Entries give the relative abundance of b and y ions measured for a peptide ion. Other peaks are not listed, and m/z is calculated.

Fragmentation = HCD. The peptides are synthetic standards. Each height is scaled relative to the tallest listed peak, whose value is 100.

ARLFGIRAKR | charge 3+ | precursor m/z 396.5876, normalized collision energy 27
[
658.4035: 3 b6
545.3195: 17 b5
507.3220: 100 b9(2+)
480.8087: 57 y8(2+)
424.2667: 13 y7(2+)
407.7560: 9 b7(2+)
374.2510: 17 y3
350.7325: 5 y6(2+)
228.1455: 5 b2
175.1190: 59 y1
]

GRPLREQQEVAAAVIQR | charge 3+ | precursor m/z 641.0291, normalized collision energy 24
[
873.9841: 24 b16(2+)
854.4786: 100 y15(2+)
827.5098: 14 y8
809.9548: 16 b15(2+)
753.4128: 22 b14(2+)
728.4413: 20 y7
703.8786: 13 b13(2+)
668.3600: 6 b12(2+)
657.4042: 16 y6
586.3671: 7 y5
547.7887: 23 b9(2+)
515.3300: 4 y4
483.2674: 3 b8(2+)
419.2381: 5 b7(2+)
416.2616: 4 y3
355.2088: 10 b6(2+)
290.6875: 5 b5(2+)
214.1299: 38 b2
175.1190: 24 y1
]

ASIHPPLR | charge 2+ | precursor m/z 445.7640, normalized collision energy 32
[
819.4835: 1 y7
732.4515: 2 y6
716.4090: 1 b7
619.3674: 17 y5
603.3250: 1 b6
506.2722: 1 b5
482.3085: 100 y4
410.2454: 2 y7(2+)
409.2194: 8 b4
385.2558: 6 y3
366.7294: 1 y6(2+)
310.1874: 18 y5(2+)
302.1661: 1 b6(2+)
288.2030: 1 y2
241.6579: 6 y4(2+)
175.1190: 6 y1
159.0764: 1 b2
]

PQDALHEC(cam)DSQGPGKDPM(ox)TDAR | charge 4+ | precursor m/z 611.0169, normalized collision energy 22
[
868.3707: 11 b16(2+)
782.0024: 21 y21(3+)
745.8306: 10 y14(2+)
739.3163: 60 y20(3+)
732.6371: 100 b20(3+)
706.3188: 20 y6
688.3171: 14 y13(2+)
669.7726: 18 b12(2+)
662.3256: 11 b6
644.8011: 9 y12(2+)
641.2618: 12 b11(2+)
580.7719: 27 y11(2+)
579.2495: 40 b16(3+)
577.2325: 8 b10(2+)
552.2611: 20 y10(2+)
533.7166: 19 b9(2+)
396.1878: 9 b7(2+)
353.6631: 21 y6(2+)
341.1456: 7 b3
331.6665: 9 b6(2+)
246.1561: 71 y2
226.1186: 18 b2
]

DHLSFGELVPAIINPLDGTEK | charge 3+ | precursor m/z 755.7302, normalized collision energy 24
[
1392.7522: 1 b13
1279.6681: 4 b12
1267.6892: 36 y12
1170.6365: 3 y11
1166.5841: 6 b11
1099.5994: 6 y10
998.4942: 57 b9
986.5153: 16 y9
899.4258: 46 b8
873.4312: 22 y8
786.3417: 21 b7
759.3883: 23 y7
753.9012: 1 b14(2+)
696.8797: 2 b13(2+)
683.8824: 4 y13(2+)
662.3356: 1 y6
657.2991: 1 b6
640.3377: 7 b12(2+)
634.3483: 100 y12(2+)
600.2776: 1 b5
585.8219: 1 y11(2+)
583.7957: 4 b11(2+)
550.3033: 1 y10(2+)
549.2515: 2 y5
548.2771: 3 b10(2+)
499.7507: 9 b9(2+)
493.7613: 2 y9(2+)
453.2092: 2 b4
450.2165: 11 b8(2+)
437.2193: 2 y8(2+)
434.2245: 3 y4
393.6745: 2 b7(2+)
380.1978: 3 y7(2+)
366.1772: 2 b3
276.1554: 1 y2
253.0931: 1 b2
147.1128: 1 y1
]